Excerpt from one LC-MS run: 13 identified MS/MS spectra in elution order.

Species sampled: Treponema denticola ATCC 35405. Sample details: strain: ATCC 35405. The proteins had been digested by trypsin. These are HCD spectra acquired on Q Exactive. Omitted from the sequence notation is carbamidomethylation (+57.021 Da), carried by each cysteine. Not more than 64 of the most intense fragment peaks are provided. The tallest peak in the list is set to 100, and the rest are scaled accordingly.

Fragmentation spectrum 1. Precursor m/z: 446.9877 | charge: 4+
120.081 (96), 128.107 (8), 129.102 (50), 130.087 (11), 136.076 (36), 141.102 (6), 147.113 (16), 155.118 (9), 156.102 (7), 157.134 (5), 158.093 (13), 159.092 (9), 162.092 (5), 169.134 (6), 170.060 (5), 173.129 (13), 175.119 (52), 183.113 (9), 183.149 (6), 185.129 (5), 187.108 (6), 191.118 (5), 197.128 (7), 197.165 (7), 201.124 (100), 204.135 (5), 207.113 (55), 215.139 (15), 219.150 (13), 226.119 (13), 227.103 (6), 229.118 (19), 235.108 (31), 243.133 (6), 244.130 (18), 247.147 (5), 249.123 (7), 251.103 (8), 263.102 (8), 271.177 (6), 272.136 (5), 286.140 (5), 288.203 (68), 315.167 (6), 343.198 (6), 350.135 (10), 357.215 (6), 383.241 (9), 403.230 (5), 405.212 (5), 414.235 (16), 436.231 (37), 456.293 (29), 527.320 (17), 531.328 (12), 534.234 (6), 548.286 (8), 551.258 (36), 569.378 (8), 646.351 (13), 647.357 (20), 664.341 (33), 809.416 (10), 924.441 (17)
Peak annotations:
120.081  imm F
136.076  imm Y
158.093  y1-NH3
175.119  y1
226.119  b2-H2O
227.103  b2-NH3
244.130  b2
271.177  y2-NH3
286.140  internal DVA
288.203  y2
315.167  y5-NH3^2
343.198  b3
350.135  internal SFD
357.215  b7^2
403.230  y3
405.212  y6^2
414.235  b4
527.320  b5
531.328  y4
646.351  y5
647.357  y5 M+1
809.416  y6
924.441  y7
Peptide: KDVALVSFDYDKDLR picked at isotope +1
Probability correct: 99%
Elemental formula: C80H126N20O26
Calculated mass: 1782.9152 Da
Species: Treponema denticola

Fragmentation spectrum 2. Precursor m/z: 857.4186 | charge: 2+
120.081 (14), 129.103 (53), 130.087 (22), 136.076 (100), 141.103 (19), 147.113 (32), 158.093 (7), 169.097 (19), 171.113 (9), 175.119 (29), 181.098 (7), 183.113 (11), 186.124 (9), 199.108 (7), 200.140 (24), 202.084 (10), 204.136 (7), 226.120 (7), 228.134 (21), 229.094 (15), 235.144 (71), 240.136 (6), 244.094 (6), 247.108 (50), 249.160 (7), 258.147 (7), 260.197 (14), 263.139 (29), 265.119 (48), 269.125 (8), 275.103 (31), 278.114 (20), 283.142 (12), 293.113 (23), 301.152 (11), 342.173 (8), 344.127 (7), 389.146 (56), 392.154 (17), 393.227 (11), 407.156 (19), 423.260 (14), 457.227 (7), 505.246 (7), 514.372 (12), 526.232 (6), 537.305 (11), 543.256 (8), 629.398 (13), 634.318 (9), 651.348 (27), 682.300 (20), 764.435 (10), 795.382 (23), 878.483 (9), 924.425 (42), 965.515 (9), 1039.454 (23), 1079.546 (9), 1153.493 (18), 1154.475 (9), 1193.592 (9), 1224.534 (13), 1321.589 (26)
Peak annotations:
129.103  y1-H2O
130.087  y1-NH3
136.076  imm Y
147.113  y1
260.197  y2
265.119  a2
275.103  b2-H2O
293.113  b2
389.146  b3-H2O
392.154  internal NNY
407.156  b3
423.260  y3
537.305  y4
634.318  y5-NH3
651.348  y5
764.435  y6
878.483  y7
965.515  y8
1079.546  y9
1193.592  y10
Peptide: EYNLNNSNINNYIK picked at isotope +1
Probability correct: 99%
Elemental formula: C74H113N21O26
Calculated mass: 1711.8166 Da
Species: Treponema denticola

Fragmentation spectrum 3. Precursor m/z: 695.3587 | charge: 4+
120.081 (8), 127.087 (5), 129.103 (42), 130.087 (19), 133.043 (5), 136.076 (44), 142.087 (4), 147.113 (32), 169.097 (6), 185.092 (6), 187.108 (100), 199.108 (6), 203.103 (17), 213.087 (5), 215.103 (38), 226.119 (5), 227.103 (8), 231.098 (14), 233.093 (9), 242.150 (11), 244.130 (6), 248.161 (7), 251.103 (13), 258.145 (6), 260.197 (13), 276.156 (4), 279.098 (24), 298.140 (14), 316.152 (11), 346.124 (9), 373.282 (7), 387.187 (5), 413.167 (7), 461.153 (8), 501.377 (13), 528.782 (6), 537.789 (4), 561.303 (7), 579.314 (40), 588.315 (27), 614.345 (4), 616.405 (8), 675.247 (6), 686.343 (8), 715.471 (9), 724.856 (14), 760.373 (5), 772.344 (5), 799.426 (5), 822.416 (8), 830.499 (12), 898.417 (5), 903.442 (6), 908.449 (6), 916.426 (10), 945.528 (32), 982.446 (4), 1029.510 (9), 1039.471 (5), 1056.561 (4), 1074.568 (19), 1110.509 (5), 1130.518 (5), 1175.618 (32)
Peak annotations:
129.103  y1-H2O
130.087  y1-NH3
136.076  imm Y
147.113  y1
258.145  y2-H2O
276.156  y2
387.187  y3-NH3
724.856  y13^2
760.373  y14^2
772.344  b7-H2O
903.442  b8
908.449  y8
Peptide: DTKDQTTLIQLAPEADKGNGYLQEK picked at isotope +2
Probability correct: 90%
Elemental formula: C119H194N32O44
Calculated mass: 2775.3927 Da
Species: Treponema denticola

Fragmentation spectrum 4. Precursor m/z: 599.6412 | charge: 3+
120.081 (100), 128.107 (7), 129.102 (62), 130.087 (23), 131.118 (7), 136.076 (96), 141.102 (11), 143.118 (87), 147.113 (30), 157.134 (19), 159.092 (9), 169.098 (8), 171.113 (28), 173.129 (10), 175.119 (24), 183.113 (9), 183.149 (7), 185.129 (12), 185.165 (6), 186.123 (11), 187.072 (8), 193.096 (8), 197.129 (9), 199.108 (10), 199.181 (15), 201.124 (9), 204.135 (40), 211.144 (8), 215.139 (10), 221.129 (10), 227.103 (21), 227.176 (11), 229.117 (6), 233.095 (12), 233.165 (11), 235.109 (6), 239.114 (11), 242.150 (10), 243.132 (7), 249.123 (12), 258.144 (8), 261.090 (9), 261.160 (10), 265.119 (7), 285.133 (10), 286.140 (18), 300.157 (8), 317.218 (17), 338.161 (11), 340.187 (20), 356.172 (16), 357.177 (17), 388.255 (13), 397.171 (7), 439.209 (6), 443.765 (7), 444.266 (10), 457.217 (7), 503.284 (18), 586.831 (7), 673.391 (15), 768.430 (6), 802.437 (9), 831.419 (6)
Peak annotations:
120.081  imm F
129.102  y1-H2O
130.087  y1-NH3
136.076  imm Y
143.118  a2
147.113  y1
157.134  internal AL-CO
171.113  b2
185.129  internal AL
186.123  y2-H2O
187.072  internal EG
201.124  internal ID-CO
204.135  y2
221.129  internal TF-CO
229.117  internal ID
239.114  internal HT
242.150  b3
249.123  internal TF
285.133  internal FH
286.140  internal GID
300.157  internal EGI
317.218  y3
356.172  internal AFH
357.177  internal GIDA
388.255  y4
457.217  internal AFHT
503.284  y5
673.391  y7
802.437  y8
831.419  b8
Peptide: AVAFHTFGYEGIDALGK picked at isotope +1
Probability correct: 99%
Elemental formula: C84H122N20O24
Calculated mass: 1794.8941 Da
Species: Treponema denticola

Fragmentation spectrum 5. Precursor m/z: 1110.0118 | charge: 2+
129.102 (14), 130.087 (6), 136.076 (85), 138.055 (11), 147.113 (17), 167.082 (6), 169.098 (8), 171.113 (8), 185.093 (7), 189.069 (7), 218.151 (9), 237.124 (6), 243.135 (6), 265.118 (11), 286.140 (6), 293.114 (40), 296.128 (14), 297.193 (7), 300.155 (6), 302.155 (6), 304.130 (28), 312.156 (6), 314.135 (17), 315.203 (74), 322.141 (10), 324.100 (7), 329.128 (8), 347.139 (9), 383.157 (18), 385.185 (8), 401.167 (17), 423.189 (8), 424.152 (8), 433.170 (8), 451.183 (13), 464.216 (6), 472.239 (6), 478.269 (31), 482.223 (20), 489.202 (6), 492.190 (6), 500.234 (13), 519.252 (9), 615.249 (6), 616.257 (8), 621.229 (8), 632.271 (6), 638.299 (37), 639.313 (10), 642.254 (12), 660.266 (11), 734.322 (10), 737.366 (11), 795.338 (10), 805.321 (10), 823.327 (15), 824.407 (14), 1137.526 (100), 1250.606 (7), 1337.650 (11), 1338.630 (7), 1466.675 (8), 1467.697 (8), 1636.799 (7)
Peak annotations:
129.102  y1-H2O
130.087  y1-NH3
136.076  imm Y
147.113  y1
167.082  internal PS-H2O
169.098  internal PA
171.113  internal GL
185.093  internal PS
189.069  internal MG
218.151  y2
237.124  internal TY-CO
243.135  internal LE
265.118  internal TY
293.114  internal YE
297.193  y3-H2O
300.155  internal GLE
302.155  internal MGL
304.130  b3-H2O
314.135  internal PSE
315.203  y3
322.141  b3
324.100  internal CY
329.128  internal SVC-H2O
347.139  internal SVC
401.167  internal PSES
423.189  a4
424.152  internal YEM
433.170  b4-H2O
451.183  b4
478.269  y4
492.190  internal CYPA
500.234  internal PSESV
621.229  b6-H2O
638.299  y5
660.266  internal PSESVC
734.322  b7-H2O
737.366  y6
824.407  y7
1137.526  y10
1250.606  y11
1337.650  y12
1466.675  y13
1636.799  y15
Peptide: GTYEMGLESIPSESVCYPAK picked at isotope +1
Probability correct: 99%
Elemental formula: C96H148N22O34S2
Calculated mass: 2216.9970 Da
Species: Treponema denticola

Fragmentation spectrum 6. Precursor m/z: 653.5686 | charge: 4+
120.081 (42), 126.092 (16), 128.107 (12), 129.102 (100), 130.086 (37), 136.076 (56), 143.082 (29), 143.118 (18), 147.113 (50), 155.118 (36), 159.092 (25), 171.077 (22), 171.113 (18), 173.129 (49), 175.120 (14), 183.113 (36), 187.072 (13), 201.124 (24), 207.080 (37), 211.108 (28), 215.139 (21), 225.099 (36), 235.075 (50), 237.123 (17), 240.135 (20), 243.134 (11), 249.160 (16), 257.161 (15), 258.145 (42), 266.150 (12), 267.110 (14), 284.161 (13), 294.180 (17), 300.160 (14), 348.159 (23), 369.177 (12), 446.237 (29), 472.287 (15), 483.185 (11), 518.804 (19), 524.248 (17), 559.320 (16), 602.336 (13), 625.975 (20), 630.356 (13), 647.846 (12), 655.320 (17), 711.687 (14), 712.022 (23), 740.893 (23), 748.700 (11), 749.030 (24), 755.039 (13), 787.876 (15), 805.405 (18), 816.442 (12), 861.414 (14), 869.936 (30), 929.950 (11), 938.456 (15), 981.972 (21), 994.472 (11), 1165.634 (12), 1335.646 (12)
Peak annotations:
129.102  y1-H2O
130.086  y1-NH3
147.113  y1
159.092  imm W
171.077  b2-CH4SO
207.080  a2
235.075  b2
257.161  y2-H2O
258.145  y2-NH3
284.161  b3-CH4SO
348.159  b3
446.237  y4
483.185  internal SHEE
518.804  y9^2
559.320  y5
625.975  y15^3
630.356  y6
647.846  y11^2
711.687  y18^3
712.022  y18^3 M+1
740.893  y12^2
805.405  y13^2
861.414  y14-NH3^2
869.936  y14^2
929.950  y15-NH3^2
938.456  y15^2
981.972  y16^2
1165.634  y10
Peptide: M(ox)SLEGLSHEEWEELRHALGNQK picked at isotope +2
Probability correct: 99%
Elemental formula: C111H173N33O38S
Calculated mass: 2608.2340 Da
Species: Treponema denticola

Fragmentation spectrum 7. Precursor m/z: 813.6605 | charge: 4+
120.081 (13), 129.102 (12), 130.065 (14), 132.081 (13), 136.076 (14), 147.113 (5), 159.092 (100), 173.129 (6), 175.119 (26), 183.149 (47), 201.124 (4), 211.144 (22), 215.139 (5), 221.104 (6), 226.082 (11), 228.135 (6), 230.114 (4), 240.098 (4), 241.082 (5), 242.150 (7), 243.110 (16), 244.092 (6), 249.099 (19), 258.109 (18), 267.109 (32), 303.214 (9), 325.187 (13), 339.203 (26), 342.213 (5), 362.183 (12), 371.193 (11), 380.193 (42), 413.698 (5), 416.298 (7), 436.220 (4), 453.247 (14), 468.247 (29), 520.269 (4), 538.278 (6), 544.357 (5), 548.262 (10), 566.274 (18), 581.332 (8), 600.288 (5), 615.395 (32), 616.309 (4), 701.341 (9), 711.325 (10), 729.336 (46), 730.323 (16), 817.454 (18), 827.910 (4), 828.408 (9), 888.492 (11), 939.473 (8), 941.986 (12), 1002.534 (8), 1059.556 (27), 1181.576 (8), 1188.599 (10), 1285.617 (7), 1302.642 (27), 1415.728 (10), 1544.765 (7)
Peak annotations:
136.076  imm Y
159.092  imm W
175.119  y1
183.149  internal PI-CO
211.144  internal PI
226.082  internal NE-H2O
228.135  internal IN
230.114  internal QE-CO
240.098  internal QE-H2O
242.150  internal IQ
243.110  internal NQ
244.092  internal NE
249.099  b2-H2O
258.109  internal QE
267.109  b2
303.214  y2
325.187  internal PIN
339.203  internal PIQ
362.183  b3-H2O
371.193  internal IQE
380.193  b3
413.698  b6^2
416.298  y3
453.247  internal PINQ
468.247  internal PIQE
538.278  a4
544.357  y4
548.262  b4-H2O
566.274  b4
581.332  internal PIQEI
615.395  y5
701.341  a5
711.325  b5-H2O
729.336  b5
817.454  y7
827.910  y15-H2O^2
828.408  y15-NH3^2
888.492  y8
939.473  b7
941.986  y17^2
1002.534  y9
1059.556  y10
1181.576  b9
1188.599  y11
1285.617  y12-NH3
1302.642  y12
1415.728  y13
1544.765  y14
Peptide: EHLWYPINQWPIQEINEGNASDAQIKR picked at isotope +2
Probability correct: 99%
Elemental formula: C146H217N41O44
Calculated mass: 3248.6003 Da
Species: Treponema denticola

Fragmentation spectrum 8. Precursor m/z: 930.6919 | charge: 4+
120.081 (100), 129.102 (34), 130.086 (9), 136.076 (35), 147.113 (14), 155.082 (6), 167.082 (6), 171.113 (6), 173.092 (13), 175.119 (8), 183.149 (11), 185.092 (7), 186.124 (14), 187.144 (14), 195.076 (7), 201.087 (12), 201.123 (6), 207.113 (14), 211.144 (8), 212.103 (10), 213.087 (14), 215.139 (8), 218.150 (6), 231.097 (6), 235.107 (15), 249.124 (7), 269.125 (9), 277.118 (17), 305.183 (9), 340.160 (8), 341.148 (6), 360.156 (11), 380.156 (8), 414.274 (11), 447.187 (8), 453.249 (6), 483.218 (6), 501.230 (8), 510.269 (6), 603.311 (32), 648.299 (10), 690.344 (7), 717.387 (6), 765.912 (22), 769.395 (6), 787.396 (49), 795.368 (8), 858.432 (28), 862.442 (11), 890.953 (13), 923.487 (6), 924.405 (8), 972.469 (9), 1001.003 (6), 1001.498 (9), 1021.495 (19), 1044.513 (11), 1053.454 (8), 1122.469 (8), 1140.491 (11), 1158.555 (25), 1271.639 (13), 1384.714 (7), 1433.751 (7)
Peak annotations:
120.081  imm F
129.102  y1-H2O
130.086  y1-NH3
136.076  imm Y
147.113  y1
155.082  internal GP
173.092  a2
185.092  b4-NH3^2
186.124  internal GK
187.144  internal TI-CO
201.087  b2
201.123  y2-NH3
207.113  internal SF-CO
212.103  internal PN
213.087  internal ET-H2O
215.139  internal TI
218.150  y2
231.097  internal ET
235.107  internal SF
249.124  internal FE-CO
269.125  internal GPN
277.118  internal FE
305.183  y3
340.160  internal PNGA
453.249  internal PNGAI
483.218  b5-H2O
501.230  b5
603.311  y6
648.299  b6
690.344  y7
787.396  y8
795.368  b7
858.432  y9
862.442  y17^2
890.953  y18^2
924.405  b8
1001.003  y20^2
1001.498  y20^2 M+1
1021.495  y10
1044.513  y21^2
1053.454  b9
1122.469  b10-H2O
1140.491  b10
1158.555  y11
1271.639  y12
1384.714  y13
Peptide: AEGKDFFEESFETISGYGPNGAIIHYAPSPSNSAK picked at isotope +2
Probability correct: 99%
Elemental formula: C167H241N41O56
Calculated mass: 3716.7271 Da
Species: Treponema denticola

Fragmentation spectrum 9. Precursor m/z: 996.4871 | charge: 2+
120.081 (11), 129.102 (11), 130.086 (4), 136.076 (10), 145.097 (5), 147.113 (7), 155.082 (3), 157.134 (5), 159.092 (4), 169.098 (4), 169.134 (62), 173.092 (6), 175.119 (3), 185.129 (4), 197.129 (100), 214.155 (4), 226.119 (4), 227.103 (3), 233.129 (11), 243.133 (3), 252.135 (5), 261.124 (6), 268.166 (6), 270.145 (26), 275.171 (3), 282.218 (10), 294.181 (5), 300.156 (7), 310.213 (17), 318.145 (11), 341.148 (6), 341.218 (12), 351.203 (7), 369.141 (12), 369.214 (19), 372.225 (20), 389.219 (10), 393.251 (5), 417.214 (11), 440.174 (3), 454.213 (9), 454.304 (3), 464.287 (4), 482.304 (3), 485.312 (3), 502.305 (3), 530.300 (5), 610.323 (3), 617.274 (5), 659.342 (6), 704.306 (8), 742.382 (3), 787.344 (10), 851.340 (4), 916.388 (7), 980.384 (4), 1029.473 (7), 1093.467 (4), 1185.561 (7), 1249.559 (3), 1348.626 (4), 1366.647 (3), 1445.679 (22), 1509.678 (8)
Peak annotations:
120.081  imm F
129.102  y1-H2O
130.086  y1-NH3
136.076  imm Y
145.097  a2
147.113  y1
155.082  b2-H2O
173.092  b2
252.135  b3-H2O
268.166  internal APV
270.145  b3
294.181  y2
310.213  internal PVI
318.145  internal PYG
341.218  a4
351.203  b4-H2O
369.214  b4
417.214  internal PYGV
454.213  y3
464.287  b5-H2O
530.300  internal PYGVL
617.274  y4
659.342  internal PYGVLE
704.306  y5
787.344  y6-CH4SO
851.340  y6
916.388  y7-CH4SO
980.384  y7
1029.473  y8-CH4SO
1093.467  y8
1185.561  y10-CH4SO
1249.559  y10
1348.626  y11-CH4SO
1445.679  y12-CH4SO
1509.678  y12
Peptide: TAPVIPYGVLEM(ox)SYCFK picked at isotope +1
Probability correct: 99%
Elemental formula: C92H139N19O26S2
Calculated mass: 1989.9580 Da
Species: Treponema denticola

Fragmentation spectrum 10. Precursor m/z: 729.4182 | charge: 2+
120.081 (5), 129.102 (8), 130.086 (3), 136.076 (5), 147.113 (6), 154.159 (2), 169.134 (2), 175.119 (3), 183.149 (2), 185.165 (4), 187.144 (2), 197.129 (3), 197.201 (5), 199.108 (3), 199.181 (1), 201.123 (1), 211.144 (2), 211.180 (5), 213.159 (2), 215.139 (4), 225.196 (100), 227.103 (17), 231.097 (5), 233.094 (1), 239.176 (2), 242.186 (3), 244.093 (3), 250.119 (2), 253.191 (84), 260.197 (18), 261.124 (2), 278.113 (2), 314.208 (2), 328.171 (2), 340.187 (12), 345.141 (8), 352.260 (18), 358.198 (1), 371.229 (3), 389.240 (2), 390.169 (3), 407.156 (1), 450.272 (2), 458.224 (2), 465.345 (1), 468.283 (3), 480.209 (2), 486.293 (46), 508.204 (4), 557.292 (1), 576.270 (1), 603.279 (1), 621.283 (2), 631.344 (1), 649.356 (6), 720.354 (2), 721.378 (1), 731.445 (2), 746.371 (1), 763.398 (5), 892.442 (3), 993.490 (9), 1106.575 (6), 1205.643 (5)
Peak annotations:
129.102  y1-H2O
130.086  y1-NH3
136.076  imm Y
147.113  y1
185.165  internal LV-CO
187.144  internal IT-CO
197.129  internal IT-H2O
199.108  internal PE-CO
213.159  internal LV
215.139  internal IT
225.196  a2
227.103  internal PE
231.097  internal TE
242.186  y2-H2O
244.093  internal EN
250.119  internal NY-CO
253.191  b2
260.197  y2
261.124  internal YP
278.113  internal NY
314.208  internal VIT
340.187  internal PEL
345.141  internal TEN
352.260  b3
371.229  y3-H2O
389.240  y3
390.169  internal YPE
407.156  internal ENY
458.224  internal ITEN
465.345  b4
468.283  y4-H2O
486.293  y4
508.204  internal TENY
631.344  y5-H2O
649.356  y5
746.371  y6-NH3
763.398  y6
892.442  y7
993.490  y8
1106.575  y9
1205.643  y10
Peptide: (+26)-LLVITENYPELK
Probability correct: 90%
Calculated mass: 1456.8177 Da
Species: Treponema denticola

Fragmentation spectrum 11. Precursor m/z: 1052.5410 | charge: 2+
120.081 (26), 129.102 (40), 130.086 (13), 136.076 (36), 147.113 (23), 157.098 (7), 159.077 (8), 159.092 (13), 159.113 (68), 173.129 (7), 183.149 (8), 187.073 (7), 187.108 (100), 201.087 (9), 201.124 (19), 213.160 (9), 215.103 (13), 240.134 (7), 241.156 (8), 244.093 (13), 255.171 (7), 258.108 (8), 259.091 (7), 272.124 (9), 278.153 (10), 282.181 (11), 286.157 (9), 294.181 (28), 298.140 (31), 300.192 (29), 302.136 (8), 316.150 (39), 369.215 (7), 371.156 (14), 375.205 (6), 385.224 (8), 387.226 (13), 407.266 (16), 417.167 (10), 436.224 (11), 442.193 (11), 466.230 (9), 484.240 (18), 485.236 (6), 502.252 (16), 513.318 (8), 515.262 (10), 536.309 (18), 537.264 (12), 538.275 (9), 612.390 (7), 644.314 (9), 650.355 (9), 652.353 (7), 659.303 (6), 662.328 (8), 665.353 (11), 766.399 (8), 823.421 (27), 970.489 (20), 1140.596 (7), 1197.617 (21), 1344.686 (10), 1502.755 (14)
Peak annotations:
120.081  imm F
129.102  y1-H2O
130.086  y1-NH3
147.113  y1
157.098  internal VG
159.077  internal GT
159.113  a2
173.129  internal LS-CO
187.108  b2
201.124  internal LS
213.160  internal VL
215.103  internal DV
259.091  internal EE
272.124  internal DVG
282.181  b3-H2O
294.181  y2
298.140  internal LSD-H2O
300.192  b3
302.136  internal SDV
316.150  internal LSD
369.215  b4-H2O
375.205  internal FGGL
387.226  b4
407.266  y3
484.240  b5-H2O
502.252  b5
536.309  y4
665.353  y5
766.399  y6
823.421  y7
970.489  y8
1140.596  y10
1197.617  y11
1344.686  y12
1502.755  y14
Peptide: SVLSDVGTFGGLFGTEELFK picked at isotope +1
Probability correct: 99%
Elemental formula: C97H147N21O31
Calculated mass: 2102.0572 Da
Species: Treponema denticola

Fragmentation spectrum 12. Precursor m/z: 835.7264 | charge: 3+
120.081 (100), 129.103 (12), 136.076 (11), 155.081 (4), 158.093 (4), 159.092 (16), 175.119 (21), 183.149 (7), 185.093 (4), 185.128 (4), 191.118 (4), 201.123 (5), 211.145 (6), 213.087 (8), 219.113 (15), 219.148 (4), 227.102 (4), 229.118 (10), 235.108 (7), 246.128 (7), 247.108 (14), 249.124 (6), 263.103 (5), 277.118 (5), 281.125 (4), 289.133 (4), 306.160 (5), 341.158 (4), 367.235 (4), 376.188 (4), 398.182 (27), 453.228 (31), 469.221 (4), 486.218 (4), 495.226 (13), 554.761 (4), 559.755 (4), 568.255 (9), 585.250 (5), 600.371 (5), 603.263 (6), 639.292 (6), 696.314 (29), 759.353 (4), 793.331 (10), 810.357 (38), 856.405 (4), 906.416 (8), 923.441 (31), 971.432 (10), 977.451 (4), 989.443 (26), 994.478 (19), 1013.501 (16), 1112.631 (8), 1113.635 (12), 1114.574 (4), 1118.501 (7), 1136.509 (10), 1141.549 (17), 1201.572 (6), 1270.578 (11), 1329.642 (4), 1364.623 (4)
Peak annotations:
120.081  imm F
158.093  y1-NH3
175.119  y1
185.128  internal AL
191.118  internal FA-CO
201.123  internal LD-CO
213.087  b2-H2O
219.113  internal FA
229.118  internal LD
235.108  internal DF-CO
249.124  internal EF-CO
263.103  internal DF
277.118  internal EF
289.133  y2-NH3
306.160  y2
376.188  internal LDF
453.228  y3
486.218  b9-H2O^2
495.226  b9^2
559.755  b10-H2O^2
568.255  y4
585.250  b5-H2O
603.263  b5
639.292  y5
696.314  y6
793.331  y7-NH3
810.357  y7
856.405  b8-H2O
906.416  y8-NH3
923.441  y8
971.432  b9-H2O
977.451  y9-NH3
989.443  b9
994.478  y9
1118.501  b10-H2O
1136.509  b10
1141.549  y10
1364.623  b12
Peptide: (ac)-STDKETGLDFVEFALNGADFMR
Probability correct: 90%
Elemental formula: C110H165N27O38S
Calculated mass: 2504.1530 Da
Species: Treponema denticola

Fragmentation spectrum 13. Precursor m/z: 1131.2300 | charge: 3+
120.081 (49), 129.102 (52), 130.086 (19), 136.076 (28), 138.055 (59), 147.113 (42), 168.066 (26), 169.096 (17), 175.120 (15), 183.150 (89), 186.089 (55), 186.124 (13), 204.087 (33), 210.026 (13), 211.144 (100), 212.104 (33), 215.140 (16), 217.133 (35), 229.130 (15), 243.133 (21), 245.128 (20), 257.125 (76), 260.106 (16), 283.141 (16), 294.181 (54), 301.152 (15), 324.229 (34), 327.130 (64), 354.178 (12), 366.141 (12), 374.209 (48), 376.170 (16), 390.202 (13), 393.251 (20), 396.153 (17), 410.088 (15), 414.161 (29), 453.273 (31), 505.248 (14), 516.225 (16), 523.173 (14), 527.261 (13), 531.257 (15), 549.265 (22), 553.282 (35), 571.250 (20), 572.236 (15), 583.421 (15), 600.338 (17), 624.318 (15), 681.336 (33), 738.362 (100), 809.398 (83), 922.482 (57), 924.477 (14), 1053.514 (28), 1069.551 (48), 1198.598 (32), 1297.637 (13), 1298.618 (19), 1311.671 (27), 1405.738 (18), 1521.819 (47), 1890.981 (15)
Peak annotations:
120.081  imm F
129.102  y1-H2O
130.086  y1-NH3
136.076  imm Y
147.113  y1
169.096  b2-NH3
183.150  internal PI-CO
186.089  internal AGG
186.124  b2
211.144  internal PI
212.104  internal PN
215.140  internal LE-CO
217.133  internal PF-CO
243.133  internal LE
245.128  internal PF
257.125  internal AGGA
260.106  internal CV
283.141  b3-H2O
294.181  y2
301.152  b3
324.229  internal PLL
327.130  internal PND
374.209  internal PIY
376.170  internal MPF
390.202  internal LEF
393.251  y3
414.161  internal PNDS
453.273  internal PLLE
505.248  internal PIYM
527.261  b9^2
531.257  b5-H2O
549.265  b5
553.282  y4
571.250  internal PFPND
572.236  internal PNDSSA
600.338  internal PLLEF
624.318  y5
681.336  y6
738.362  y7
809.398  y8
1053.514  b9
1069.551  y10
1198.598  y11
1297.637  b11
1311.671  y12
1521.819  y14
Peptide: GKDFTPIYMPFPNDSSAPLLEFLAGGACVFK picked at isotope +2
Probability correct: 98%
Elemental formula: C158H233N35O44S2
Calculated mass: 3388.6512 Da
Species: Treponema denticola